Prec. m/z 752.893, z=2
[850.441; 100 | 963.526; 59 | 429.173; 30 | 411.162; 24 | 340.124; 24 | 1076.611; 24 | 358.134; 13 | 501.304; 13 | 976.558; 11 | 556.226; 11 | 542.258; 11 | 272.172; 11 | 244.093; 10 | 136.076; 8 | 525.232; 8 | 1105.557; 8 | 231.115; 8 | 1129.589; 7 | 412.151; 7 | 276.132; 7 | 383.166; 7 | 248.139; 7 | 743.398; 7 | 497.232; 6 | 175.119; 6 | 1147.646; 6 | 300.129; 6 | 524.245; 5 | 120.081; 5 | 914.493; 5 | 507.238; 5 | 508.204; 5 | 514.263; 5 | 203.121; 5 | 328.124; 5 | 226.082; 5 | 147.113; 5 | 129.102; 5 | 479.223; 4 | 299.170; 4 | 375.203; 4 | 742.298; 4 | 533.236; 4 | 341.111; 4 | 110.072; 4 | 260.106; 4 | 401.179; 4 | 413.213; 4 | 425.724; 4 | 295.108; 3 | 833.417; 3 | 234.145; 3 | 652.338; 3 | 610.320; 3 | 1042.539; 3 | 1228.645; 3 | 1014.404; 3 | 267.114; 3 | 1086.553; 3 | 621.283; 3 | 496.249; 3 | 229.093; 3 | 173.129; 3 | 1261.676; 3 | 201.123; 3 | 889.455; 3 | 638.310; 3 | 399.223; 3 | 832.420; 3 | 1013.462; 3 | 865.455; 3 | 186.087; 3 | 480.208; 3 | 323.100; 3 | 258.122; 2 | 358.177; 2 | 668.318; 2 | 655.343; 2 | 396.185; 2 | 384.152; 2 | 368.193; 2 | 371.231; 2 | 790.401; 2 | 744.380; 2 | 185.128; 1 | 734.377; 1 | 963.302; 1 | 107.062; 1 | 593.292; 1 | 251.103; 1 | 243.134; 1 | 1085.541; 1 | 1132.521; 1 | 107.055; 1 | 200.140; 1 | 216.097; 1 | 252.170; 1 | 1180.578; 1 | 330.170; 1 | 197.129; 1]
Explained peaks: 175.119 = y(1), 652.338 = y(6), 850.441 = y(8), 425.724 = y(8)^2, 963.526 = y(9), 1076.611 = y(10), 1147.646 = y(11), 1261.676 = y(12), 244.093 = b(2), 358.134 = b(3), 429.173 = b(4), 542.258 = b(5), 655.343 = b(6), 368.193 = y(7)-H2O^2, 833.417 = y(8)-NH3, 226.082 = b(2)-H2O, 340.124 = b(3)-H2O, 341.111 = b(3)-NH3, 411.162 = b(4)-H2O, 412.151 = b(4)-NH3, 524.245 = b(5)-H2O, 525.232 = b(5)-NH3, 638.310 = b(6)-NH3, 734.377 = b(7)-H2O, 216.097 = a(2), 401.179 = a(4), 514.263 = a(5), 744.380 = parent-NH3^2, 173.129 = internal-SI-CO, 185.128 = internal-AI, 186.087 = internal-NA, 201.123 = internal-SI, 229.093 = internal-NN, 299.170 = internal-NAI, 300.129 = internal-NNA, 413.213 = internal-NNAI, 136.076 = imm Y
Matches:
* ENNAILPTGGSIYR	99%
Molecular formula: C65H105N19O22; Share of listed intensity explained: 62%; Neutral mass: 1503.771 Da

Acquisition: The sample derives from Psylliodes chrysocephalus. Sample conditions: material: whole body, adult females (pool of 4). Cleavage enzyme: trypsin. Recorded with HCD fragmentation (instrument: Q Exactive).